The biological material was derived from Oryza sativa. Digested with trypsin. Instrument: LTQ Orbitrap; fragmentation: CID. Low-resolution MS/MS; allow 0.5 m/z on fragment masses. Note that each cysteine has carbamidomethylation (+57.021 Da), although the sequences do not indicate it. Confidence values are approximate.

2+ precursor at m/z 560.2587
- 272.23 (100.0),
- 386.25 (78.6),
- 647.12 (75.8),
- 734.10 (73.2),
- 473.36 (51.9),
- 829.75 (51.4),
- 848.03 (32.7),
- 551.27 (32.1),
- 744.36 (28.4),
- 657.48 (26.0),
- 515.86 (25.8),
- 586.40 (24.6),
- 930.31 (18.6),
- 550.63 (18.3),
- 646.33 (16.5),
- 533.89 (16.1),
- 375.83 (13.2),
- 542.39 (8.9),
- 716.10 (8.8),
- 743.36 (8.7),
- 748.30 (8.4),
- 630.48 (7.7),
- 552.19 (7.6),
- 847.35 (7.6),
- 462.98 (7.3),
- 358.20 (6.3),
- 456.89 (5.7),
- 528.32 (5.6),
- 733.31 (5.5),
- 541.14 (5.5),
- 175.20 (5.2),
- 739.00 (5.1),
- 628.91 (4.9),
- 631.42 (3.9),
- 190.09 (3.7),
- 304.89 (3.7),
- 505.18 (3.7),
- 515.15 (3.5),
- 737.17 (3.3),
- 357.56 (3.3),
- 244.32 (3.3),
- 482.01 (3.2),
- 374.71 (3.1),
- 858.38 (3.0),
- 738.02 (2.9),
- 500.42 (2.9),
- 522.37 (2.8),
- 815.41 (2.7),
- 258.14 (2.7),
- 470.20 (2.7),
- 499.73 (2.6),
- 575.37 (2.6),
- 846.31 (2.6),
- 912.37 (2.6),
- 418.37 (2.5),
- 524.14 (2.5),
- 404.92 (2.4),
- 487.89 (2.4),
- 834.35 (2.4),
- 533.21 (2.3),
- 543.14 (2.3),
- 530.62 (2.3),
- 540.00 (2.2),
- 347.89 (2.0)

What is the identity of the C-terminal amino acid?
It is arginine (R).

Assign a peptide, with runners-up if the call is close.
[Acetyl]-M[Oxidation]DASALSNPR
Conf.: 0.99
Close rivals: none close

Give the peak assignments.
190.09 (b1) | 272.23 (y2) | 304.89 (b2) | 347.89 (a3) | 375.83 (b3) | 386.25 (y3) | 462.98 (b4) | 473.36 (y4) | 515.86 (b5-H2O) | 533.89 (b5) | 551.27 (parent-H2O^2) | 586.40 (y5) | 647.12 (b6) | 657.48 (y6) | 716.10 (b7-H2O) | 734.10 (b7) | 744.36 (y7) | 815.41 (y8) | 848.03 (b8) | 912.37 (y9-H2O) | 930.31 (y9)

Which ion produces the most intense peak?
At m/z 272.23: y2, corresponding to the last 2 residues (PR), charge 1+.